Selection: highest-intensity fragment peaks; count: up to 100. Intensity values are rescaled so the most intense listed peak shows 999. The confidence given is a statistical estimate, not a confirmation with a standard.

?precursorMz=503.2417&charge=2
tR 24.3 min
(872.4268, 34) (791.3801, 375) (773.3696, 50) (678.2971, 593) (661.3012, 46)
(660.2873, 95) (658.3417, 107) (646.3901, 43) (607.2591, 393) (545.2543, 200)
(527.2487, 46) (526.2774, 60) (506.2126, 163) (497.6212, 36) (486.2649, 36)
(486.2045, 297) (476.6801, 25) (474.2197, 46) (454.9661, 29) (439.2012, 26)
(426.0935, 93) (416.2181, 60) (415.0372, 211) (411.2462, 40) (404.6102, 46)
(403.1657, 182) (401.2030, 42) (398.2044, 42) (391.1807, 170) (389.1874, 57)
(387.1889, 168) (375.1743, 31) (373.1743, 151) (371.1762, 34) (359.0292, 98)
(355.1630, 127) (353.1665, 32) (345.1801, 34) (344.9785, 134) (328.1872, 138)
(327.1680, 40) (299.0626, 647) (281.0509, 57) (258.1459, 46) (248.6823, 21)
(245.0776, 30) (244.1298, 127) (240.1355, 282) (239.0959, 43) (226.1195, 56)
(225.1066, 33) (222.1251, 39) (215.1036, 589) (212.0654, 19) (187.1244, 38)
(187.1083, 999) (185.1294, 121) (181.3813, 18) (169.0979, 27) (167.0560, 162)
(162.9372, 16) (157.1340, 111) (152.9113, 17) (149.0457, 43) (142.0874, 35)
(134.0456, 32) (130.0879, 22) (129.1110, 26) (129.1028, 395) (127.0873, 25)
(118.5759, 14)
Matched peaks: y(1) = 134.0456 | y(3) = 391.1807 | y(4) = 506.2126 | y(5) = 607.2591 | y(6) = 678.2971 | y(7) = 791.3801 | b(2) = 215.1036 | b(3) = 328.1872 | y(2)-H2O = 245.0776 | y(3)-H2O = 373.1743 | y(6)-H2O = 660.2873 | y(7)-H2O = 773.3696 | y(7)-H2O^2 = 387.1889 | a(2) = 187.1083 | internal-IA-CO = 157.1340 | internal-IA = 185.1294 | internal-KE-H2O = 240.1355 | internal-DK = 244.1298 | internal-KE = 258.1459 | internal-TDK-H2O = 327.1680 | internal-TDK = 345.1801 | internal-IATD = 401.2030 | internal-ATDK = 416.2181 | internal-TDKE = 474.2197
Match: DVIATDKED
Confidence: very high, 99%
PTMs: none
Matched intensity: 56%
Cleavages seen: 6 of 8
Measured neutral mass: 1004.469 Da
Order not shown by the fragments: D1-V2, K7-E8

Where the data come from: Origin (species): Homo sapiens. Fragmentation technique: HCD.